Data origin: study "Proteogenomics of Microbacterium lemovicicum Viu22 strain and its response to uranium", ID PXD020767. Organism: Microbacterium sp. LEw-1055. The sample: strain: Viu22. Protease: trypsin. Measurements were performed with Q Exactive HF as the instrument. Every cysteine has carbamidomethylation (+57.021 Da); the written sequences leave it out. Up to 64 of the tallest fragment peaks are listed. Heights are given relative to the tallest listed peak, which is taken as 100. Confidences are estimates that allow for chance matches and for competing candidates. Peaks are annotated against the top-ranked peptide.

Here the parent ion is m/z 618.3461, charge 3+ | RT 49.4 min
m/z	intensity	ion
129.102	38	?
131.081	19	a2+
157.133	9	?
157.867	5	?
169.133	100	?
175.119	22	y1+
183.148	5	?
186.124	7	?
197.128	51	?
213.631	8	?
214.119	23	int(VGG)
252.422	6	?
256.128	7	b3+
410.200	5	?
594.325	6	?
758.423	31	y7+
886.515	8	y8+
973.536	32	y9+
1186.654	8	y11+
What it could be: {"SAPVVGGVNVSKGNGEIIR": "fairly high, 90%"}
Modifications: none
Molecular formula: C79H137N25O26
Calculated monoisotopic mass: 1852.0167 Da
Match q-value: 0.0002
Stretches of unproven order: S1-P3, V4-V8, N9-V10, G13-I18